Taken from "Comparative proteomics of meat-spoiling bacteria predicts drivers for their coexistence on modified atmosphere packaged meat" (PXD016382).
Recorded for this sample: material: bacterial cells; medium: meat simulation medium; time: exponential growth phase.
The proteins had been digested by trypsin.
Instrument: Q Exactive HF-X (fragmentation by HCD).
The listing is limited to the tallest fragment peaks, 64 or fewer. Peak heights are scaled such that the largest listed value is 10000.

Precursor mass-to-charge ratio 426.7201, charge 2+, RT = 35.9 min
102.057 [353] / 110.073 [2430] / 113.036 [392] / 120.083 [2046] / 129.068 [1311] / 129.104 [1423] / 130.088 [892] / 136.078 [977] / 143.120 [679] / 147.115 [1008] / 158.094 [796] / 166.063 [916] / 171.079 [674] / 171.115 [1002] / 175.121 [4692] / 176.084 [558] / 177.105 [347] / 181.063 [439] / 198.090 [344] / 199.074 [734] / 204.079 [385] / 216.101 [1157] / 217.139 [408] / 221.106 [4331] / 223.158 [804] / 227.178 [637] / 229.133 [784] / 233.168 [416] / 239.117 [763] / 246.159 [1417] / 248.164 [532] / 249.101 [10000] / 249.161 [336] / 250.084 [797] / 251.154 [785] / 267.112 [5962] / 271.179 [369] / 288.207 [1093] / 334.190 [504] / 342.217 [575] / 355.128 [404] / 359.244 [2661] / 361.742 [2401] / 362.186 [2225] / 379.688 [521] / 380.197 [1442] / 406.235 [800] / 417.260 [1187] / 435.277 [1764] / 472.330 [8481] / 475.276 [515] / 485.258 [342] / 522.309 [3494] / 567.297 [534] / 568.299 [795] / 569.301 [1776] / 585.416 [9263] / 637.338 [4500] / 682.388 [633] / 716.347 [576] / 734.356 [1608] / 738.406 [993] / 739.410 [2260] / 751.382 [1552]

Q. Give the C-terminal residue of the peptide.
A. It is arginine (R).

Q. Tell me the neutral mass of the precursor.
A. Mass (neutral) 851.426 Da, computed as (m/z − 1.00728) × 2.

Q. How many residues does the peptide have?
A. Number of residues: 7.

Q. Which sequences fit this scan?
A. TNDSFLR [confident, 99%]

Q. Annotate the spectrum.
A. 120.083 [immonium F] | 158.094 [y1-NH3] | 175.121 [y1] | 198.090 [b2-H2O] | 199.074 [b2-NH3] | 216.101 [b2] | 271.179 [y2-NH3] | 288.207 [y2] | 435.277 [y3] | 522.309 [y4] | 637.338 [y5] | 734.356 [y6-NH3] | 751.382 [y6]
Likely co-fragmented peptide: EHILLAR, charge 2, m/z 426.26; its peaks: 246.159 [y2] | 267.112 [b2] | 359.244 [y3] | 380.197 [b3] | 472.330 [y4] | 585.416 [y5]